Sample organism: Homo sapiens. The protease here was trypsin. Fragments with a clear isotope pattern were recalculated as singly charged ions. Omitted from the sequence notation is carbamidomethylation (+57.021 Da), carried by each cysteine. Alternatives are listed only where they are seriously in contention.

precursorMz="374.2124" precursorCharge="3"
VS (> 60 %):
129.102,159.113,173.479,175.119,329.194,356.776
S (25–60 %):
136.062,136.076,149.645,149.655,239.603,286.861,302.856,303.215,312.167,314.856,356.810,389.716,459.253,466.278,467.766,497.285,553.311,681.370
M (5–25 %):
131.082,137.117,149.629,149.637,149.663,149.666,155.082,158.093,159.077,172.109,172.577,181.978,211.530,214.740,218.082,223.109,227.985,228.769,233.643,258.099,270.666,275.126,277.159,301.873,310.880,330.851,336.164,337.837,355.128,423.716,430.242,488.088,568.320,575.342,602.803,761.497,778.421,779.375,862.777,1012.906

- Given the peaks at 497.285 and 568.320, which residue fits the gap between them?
  gap=71.035; residue=alanine (A); residue mass=71.037

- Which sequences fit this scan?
  SVRPGASYKR [secure]

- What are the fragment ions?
  y1: 175.119
a2: 159.113
b5: 497.285
y2: 303.215
y8-NH3++: 459.253
y8++: 467.766
imm(Y): 136.076
y3: 466.278
y4: 553.311
y7++: 389.716
y6: 681.370
b3++: 172.109
b6: 568.320
y7: 778.421
y4++: 277.159
y1-NH3: 158.093
y3++: 233.643

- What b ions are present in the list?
  b3, b5 and b6.

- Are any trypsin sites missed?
  1 found, after K9.